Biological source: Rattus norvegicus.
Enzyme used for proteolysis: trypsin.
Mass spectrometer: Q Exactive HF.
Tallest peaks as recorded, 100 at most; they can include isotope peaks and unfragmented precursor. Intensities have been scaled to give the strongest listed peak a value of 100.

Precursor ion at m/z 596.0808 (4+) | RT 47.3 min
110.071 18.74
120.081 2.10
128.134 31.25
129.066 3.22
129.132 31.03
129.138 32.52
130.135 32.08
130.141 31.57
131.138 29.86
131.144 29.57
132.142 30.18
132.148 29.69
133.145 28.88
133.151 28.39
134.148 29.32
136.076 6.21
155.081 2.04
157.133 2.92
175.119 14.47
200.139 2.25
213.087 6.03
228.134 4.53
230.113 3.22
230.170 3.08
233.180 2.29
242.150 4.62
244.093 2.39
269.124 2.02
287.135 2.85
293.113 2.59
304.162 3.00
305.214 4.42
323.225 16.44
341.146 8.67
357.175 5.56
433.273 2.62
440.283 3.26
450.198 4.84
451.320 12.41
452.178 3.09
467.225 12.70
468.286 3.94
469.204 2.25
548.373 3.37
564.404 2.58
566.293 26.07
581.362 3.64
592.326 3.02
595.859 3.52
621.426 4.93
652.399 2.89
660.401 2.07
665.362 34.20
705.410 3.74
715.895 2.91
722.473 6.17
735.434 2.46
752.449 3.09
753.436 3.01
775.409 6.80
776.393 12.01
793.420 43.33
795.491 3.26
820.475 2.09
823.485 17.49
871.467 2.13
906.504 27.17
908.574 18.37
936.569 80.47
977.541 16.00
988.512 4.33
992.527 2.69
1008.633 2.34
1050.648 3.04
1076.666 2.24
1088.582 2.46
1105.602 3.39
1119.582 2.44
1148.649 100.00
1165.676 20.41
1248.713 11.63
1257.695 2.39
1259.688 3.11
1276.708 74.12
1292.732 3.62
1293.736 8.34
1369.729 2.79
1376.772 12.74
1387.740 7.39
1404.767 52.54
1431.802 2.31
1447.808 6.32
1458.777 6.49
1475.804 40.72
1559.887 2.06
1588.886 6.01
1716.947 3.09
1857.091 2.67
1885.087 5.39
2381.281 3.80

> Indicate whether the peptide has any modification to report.
Yes, it bears a TMTpro tag on the N-terminus.

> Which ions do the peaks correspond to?
175.119 [y1 +R]; 304.162 [y2 +E]; 467.225 [y3 +Y]; 566.293 [y4 +V]; 665.362 [y5 +V]; 793.420 [y6 +Q]; 906.504 [y7 +L]; 977.541 [y8 +A]; 1105.602 [y9 +Q]; 752.449 [b4]; 823.485 [b5 +A]; 936.569 [b6 +L]; 1148.649 [b8 +PD]; 1276.708 [b9 +Q]; 1404.767 [b10 +Q]; 1475.804 [b11 +A]; 1588.886 [b12 +L]; 1716.947 [b13 +Q]; 287.135 [y2-NH3]; 450.198 [y3-NH3]; 775.409 [y6-H2O]; 776.393 [y6-NH3]; 1088.582 [y9-NH3]; 1259.688 [b9-NH3]; 1387.740 [b10-NH3]; 1458.777 [b11-NH3]; 795.491 [a5]; 908.574 [a6]; 1248.713 [a9]; 1376.772 [a10]; 1447.808 [a11]; 155.081 [int PG]; 200.139 [int QV-CO]; 213.087 [int PD]; 228.134 [int QV]; 242.150 [int LQ]; 244.093 [int DQ]; 293.113 [int YE]; 341.146 [int PDQ]; 440.283 [int LQVV]; 469.204 [int PDQQ]; 110.071 [H immonium]; 136.076 [Y immonium]; 305.214 [tag ion]; 128.134 [reporter]; 129.132 [reporter]; 129.138 [reporter]; 130.135 [reporter]; 130.141 [reporter]; 131.138 [reporter]; 131.144 [reporter]; 132.142 [reporter]; 132.148 [reporter]; 133.145 [reporter]; 133.151 [reporter]; 134.148 [reporter]

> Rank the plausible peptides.
#1 (tmtpro)-RPGHALPDQQALQVVYER (near certain, 99%)

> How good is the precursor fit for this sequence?
The mass error is +0.2 ppm, as the calculated m/z is 596.0807.

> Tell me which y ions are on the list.
y1, y2, y3, y4, y5, y6, y7, y8 and y9.

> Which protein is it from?
Nondiscriminating glutamyl-tRNA synthetase EARS2, mitochondrial (Ears2, M0RAI4), residues 767 to 784 (not unique: other genes encoding it, 1).

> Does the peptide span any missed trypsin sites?
No.